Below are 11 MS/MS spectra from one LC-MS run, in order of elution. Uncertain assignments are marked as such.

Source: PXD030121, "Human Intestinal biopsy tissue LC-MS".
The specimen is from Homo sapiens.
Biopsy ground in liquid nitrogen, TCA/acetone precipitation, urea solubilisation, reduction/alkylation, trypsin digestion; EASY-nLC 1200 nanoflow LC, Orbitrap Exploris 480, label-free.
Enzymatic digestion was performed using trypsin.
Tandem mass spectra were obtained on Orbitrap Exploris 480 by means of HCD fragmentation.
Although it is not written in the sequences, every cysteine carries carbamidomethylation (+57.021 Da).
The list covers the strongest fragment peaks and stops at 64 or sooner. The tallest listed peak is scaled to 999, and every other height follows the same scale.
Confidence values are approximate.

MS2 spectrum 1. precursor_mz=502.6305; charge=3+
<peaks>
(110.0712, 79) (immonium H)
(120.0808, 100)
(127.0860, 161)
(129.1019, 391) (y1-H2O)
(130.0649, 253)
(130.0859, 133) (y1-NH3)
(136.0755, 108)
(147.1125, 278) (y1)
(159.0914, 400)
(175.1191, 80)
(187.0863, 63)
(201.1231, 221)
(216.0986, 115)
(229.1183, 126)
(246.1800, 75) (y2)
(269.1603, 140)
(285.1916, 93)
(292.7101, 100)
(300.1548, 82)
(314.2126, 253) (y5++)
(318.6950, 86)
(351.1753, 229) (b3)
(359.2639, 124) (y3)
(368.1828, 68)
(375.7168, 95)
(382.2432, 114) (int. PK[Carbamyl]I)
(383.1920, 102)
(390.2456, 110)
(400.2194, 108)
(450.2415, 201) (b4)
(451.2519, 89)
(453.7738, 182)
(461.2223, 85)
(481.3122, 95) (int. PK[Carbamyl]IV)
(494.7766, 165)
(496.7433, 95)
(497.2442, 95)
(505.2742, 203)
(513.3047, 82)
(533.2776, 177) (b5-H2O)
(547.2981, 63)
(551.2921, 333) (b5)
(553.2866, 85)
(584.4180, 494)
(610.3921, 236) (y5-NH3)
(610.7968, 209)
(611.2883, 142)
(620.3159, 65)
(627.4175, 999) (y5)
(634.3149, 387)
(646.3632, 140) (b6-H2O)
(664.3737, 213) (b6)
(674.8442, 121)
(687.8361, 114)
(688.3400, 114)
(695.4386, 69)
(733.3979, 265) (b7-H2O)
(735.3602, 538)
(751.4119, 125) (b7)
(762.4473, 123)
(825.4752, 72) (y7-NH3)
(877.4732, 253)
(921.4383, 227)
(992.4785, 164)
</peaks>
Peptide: VNHVTLSQPK[Carbamyl]IVK (prob. 90%)
Monoisotopic mass: 1504.8726 Da | Precursor mass error: -1.9 ppm | From protein: Beta-2-microglobulin (B2M, P61769) | Location: 102-114

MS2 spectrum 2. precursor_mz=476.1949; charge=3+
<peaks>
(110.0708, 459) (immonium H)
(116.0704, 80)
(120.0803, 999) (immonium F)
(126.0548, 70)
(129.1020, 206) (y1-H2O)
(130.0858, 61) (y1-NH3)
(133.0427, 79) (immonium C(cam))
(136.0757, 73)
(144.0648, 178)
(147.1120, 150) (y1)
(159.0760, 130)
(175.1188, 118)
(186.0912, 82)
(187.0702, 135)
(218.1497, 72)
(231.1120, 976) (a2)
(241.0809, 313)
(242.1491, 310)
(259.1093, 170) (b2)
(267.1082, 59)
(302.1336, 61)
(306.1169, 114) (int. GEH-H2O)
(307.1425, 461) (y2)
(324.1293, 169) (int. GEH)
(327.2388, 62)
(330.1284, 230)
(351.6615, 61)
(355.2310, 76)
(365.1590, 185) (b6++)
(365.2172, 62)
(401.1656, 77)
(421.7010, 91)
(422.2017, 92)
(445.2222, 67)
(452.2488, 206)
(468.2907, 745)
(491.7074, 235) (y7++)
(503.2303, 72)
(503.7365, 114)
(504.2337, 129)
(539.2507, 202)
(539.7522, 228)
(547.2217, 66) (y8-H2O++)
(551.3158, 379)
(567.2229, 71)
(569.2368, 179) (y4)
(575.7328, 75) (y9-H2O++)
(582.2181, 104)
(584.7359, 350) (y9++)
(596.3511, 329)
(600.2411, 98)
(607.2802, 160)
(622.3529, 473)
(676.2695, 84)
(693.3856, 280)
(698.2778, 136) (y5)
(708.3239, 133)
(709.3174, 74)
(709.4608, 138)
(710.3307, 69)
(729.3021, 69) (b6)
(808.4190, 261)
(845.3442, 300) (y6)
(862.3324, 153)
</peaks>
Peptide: [Glu->pyro-Glu]-EFGEHFEFDCK (prob. 65%)

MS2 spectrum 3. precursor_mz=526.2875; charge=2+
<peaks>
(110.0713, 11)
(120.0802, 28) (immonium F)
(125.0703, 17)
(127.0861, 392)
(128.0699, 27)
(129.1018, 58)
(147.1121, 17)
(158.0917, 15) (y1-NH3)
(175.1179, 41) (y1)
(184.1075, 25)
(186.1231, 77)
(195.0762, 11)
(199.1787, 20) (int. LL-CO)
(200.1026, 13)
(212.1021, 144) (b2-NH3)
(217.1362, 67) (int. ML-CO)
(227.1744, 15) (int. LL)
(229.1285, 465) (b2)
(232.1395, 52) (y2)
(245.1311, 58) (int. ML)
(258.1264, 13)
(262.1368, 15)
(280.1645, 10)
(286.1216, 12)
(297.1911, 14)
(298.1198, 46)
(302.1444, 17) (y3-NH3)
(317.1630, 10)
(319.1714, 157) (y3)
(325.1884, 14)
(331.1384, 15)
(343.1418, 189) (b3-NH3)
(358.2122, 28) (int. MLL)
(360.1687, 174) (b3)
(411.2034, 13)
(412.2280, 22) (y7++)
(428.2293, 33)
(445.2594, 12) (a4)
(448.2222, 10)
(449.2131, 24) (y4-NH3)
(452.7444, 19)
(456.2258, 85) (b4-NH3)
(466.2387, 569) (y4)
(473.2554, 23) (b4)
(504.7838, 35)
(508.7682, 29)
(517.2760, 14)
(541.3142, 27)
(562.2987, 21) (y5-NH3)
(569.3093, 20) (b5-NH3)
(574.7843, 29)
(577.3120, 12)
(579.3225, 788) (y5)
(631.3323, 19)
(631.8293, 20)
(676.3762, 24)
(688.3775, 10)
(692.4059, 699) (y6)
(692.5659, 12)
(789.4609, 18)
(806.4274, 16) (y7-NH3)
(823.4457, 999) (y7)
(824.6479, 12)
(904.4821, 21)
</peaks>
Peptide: GK[Carbamyl]MLLFSGR (prob. 85%)
Monoisotopic mass: 1050.5644 Da | Precursor mass error: -3.8 ppm | From protein: Matrix metalloproteinase-9 (MMP9, P14780) | Location: 622-630

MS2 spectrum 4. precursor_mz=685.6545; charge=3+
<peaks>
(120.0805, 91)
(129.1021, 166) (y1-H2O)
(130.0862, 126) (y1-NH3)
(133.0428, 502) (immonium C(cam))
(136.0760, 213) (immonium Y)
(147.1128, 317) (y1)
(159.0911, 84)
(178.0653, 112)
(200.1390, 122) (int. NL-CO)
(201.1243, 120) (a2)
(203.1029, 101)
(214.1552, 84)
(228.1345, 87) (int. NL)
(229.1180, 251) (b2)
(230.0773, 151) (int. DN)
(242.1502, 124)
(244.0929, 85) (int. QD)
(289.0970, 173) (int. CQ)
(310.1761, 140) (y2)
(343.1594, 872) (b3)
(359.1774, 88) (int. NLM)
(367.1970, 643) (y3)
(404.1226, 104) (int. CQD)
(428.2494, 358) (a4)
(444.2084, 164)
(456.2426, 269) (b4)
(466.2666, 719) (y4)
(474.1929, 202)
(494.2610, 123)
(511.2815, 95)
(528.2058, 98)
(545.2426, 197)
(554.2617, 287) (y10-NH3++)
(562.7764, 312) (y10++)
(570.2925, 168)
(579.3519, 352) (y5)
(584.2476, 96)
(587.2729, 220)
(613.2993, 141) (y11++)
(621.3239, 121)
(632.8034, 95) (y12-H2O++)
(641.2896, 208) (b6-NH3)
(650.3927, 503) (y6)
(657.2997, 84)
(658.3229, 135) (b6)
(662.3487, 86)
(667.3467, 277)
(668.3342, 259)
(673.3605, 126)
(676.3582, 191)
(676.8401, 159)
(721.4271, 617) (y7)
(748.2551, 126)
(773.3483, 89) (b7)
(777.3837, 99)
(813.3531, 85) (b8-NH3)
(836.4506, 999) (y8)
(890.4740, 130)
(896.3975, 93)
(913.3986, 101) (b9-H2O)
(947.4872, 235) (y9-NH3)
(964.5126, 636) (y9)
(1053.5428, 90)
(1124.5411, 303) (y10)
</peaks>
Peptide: IDNLMADGTCQDAAIVGYK (prob. 99%)
Monoisotopic mass: 2053.9449 Da | Precursor mass error: -1.6 ppm | From protein: Profilin-1 (PFN1, P07737) | Location: 8-26 | Peptide ends: one end was not made by the enzyme

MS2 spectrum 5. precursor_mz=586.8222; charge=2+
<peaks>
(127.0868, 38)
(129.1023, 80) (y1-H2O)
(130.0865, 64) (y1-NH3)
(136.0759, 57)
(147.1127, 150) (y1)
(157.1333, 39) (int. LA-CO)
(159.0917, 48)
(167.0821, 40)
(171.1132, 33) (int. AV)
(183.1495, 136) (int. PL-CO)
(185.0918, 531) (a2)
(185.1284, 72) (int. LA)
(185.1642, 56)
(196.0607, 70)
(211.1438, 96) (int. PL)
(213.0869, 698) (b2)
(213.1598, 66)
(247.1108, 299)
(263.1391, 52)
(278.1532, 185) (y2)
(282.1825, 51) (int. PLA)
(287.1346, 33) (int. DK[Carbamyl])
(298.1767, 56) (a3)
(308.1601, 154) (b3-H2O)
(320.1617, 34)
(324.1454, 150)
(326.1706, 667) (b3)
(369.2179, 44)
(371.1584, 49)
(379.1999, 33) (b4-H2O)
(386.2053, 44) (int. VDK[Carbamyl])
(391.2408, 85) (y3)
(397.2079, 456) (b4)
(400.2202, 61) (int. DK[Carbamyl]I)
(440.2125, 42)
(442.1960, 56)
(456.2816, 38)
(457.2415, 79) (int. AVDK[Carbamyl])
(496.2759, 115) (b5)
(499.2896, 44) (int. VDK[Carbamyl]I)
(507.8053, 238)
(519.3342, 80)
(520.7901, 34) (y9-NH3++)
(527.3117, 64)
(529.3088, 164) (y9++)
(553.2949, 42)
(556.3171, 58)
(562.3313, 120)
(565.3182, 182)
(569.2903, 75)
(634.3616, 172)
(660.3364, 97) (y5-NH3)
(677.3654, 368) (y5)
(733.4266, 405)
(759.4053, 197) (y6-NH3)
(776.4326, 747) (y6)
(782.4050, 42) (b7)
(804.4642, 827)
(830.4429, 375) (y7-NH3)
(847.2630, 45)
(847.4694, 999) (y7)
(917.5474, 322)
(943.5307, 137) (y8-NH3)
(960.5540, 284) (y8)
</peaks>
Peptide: DPLAVDK[Carbamyl]IMK (prob. 90%)
Monoisotopic mass: 1171.6271 Da | Precursor mass error: +2.3 ppm | From protein: Protein S100-A10 (S100A10, P60903) | Location: 48-57

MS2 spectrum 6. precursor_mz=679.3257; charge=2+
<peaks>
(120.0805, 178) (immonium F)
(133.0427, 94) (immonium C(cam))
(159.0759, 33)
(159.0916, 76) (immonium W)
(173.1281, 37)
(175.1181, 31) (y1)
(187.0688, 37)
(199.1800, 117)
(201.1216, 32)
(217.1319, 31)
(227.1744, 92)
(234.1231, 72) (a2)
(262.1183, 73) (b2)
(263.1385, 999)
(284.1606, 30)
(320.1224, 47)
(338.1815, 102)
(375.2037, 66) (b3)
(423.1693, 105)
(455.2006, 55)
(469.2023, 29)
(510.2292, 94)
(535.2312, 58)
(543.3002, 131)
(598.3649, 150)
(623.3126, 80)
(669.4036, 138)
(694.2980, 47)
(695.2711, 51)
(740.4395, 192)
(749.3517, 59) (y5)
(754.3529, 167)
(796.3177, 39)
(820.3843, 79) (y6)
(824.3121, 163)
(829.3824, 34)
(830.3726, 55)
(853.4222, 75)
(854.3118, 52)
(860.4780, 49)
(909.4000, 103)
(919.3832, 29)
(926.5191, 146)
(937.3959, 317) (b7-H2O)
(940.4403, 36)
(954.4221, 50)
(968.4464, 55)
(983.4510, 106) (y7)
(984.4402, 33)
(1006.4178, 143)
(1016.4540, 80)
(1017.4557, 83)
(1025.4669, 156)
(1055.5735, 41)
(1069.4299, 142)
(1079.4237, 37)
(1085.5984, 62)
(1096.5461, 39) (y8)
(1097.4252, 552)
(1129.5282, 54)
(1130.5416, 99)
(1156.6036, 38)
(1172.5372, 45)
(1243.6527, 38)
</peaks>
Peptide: NFLYAWCGK[Carbamyl]R (prob. 65%)

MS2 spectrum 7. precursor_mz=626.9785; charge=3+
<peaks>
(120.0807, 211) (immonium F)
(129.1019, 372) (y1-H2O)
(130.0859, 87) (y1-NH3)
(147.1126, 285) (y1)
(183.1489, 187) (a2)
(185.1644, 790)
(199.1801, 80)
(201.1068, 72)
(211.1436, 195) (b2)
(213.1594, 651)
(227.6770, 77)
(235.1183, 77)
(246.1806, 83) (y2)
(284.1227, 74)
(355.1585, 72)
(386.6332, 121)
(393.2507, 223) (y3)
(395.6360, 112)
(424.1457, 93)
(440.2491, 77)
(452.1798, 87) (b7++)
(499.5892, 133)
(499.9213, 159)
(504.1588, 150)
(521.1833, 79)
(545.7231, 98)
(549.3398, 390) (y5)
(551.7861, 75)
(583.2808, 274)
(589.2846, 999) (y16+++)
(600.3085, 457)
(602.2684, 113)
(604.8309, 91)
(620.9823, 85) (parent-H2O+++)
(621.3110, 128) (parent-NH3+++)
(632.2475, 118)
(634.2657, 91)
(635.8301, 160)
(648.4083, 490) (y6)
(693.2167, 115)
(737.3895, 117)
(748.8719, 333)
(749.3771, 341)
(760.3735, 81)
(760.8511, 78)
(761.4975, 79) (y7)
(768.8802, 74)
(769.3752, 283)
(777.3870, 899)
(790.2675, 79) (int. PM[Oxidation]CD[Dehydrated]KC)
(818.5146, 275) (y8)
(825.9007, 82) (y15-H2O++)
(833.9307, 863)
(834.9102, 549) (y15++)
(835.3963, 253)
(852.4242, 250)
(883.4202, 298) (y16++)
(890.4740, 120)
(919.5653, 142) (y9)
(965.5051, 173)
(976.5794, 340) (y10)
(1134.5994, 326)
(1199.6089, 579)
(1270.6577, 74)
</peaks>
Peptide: LPM[Oxidation]CD[Dehydrated]KCGTGIVGVFVK (prob. 90%)
Monoisotopic mass: 1877.9202 Da | Precursor mass error: -3.5 ppm | From protein: PDZ and LIM domain protein 1 (PDLIM1, O00151) | Location: 257-273

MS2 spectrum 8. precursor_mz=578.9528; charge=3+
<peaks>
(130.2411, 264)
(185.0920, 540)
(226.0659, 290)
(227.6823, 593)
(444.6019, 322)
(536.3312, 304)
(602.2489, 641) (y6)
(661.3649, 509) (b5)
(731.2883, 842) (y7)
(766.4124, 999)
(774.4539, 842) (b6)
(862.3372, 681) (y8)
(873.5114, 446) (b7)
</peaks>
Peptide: RDYLLLVMEGT[Dehydrated]DDGR (prob. 15%) / RDYLLLVMEGTD[Dehydrated]DGR (prob. 10%) / RDYLLLVMEGTDD[Dehydrated]GR (prob. 10%)
These differ only in where the modification sits.

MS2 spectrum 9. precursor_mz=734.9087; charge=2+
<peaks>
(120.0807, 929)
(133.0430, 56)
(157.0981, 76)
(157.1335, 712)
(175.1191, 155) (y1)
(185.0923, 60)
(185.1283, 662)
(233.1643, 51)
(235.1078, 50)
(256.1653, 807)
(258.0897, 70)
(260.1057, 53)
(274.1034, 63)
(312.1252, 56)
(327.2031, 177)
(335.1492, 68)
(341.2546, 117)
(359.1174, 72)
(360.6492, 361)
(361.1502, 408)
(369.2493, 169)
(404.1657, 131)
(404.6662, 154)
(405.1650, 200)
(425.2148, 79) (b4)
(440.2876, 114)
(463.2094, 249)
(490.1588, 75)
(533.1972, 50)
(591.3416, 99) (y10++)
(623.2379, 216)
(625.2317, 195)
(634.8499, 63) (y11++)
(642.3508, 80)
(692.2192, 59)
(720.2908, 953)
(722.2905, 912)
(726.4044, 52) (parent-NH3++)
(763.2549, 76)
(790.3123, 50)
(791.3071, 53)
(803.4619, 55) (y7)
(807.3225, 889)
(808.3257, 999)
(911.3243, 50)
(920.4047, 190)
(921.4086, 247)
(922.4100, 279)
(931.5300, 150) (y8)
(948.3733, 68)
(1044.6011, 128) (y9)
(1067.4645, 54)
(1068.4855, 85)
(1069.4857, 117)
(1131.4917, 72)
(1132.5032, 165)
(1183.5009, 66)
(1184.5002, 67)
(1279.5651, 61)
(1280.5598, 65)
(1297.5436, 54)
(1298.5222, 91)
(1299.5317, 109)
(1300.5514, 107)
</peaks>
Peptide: LSSHLQDLSTIVR (prob. 85%)
Monoisotopic mass: 1467.8045 Da | Precursor mass error: -1.2 ppm | From protein: Collagen alpha-1(XV) chain (COL15A1, P39059) | Location: 1254-1266 | Peptide ends: one end was not made by the enzyme

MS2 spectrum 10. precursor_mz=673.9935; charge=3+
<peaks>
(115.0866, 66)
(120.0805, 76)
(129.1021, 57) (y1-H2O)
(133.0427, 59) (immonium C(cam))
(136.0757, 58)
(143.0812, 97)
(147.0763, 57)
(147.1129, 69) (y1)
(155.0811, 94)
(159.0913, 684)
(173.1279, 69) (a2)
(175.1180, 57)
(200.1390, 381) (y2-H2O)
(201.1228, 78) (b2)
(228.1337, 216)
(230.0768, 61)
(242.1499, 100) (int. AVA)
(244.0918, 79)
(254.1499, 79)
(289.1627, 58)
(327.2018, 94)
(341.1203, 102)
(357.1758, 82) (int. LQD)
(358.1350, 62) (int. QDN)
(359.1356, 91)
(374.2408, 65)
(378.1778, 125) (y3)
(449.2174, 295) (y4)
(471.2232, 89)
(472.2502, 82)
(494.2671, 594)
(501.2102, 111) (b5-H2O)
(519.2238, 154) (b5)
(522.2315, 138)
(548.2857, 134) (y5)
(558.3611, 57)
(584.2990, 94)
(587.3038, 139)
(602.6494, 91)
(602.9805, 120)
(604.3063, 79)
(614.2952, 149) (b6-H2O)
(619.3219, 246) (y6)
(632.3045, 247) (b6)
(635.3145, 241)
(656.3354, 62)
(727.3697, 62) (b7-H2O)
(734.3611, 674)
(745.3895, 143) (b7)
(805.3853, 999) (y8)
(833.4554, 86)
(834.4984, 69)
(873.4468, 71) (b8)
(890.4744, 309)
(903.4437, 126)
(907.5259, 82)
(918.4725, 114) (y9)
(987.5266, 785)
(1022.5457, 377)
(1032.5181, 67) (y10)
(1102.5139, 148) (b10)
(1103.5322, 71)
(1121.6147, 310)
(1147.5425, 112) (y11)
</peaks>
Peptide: LSCSALLQDNIADAVACAK (prob. 90%)
Monoisotopic mass: 2018.9765 Da | Precursor mass error: -8.8 ppm | From protein: Lysozyme C (LYZ, P61626) | Location: 97-115 | Peptide ends: one end was not made by the enzyme

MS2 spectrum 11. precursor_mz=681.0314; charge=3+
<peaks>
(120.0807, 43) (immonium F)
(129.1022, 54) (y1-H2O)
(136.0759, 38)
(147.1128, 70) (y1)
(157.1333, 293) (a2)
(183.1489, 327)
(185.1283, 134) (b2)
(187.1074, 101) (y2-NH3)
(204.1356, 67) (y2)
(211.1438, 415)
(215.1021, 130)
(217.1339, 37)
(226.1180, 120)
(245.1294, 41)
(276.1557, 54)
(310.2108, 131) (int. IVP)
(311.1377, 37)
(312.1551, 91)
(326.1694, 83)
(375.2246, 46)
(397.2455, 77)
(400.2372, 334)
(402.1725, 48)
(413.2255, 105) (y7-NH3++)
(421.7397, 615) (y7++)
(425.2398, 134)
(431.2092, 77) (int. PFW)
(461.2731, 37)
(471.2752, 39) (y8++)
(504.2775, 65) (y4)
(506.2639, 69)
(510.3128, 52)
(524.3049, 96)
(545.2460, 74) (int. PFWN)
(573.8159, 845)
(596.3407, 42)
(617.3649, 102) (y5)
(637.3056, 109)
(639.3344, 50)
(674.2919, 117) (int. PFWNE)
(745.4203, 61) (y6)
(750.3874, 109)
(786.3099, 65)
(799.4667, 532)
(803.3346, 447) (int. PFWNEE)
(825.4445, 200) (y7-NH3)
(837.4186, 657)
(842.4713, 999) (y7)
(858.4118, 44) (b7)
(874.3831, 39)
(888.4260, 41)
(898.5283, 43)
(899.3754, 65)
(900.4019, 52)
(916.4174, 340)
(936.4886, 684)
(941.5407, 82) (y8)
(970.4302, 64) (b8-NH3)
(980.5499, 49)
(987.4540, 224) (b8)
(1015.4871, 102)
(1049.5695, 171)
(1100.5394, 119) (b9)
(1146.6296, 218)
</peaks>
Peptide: ALPFWNEEIVPQIK[Carbamyl]EGK (prob. 90%)
Monoisotopic mass: 2040.0680 Da | Precursor mass error: +2.1 ppm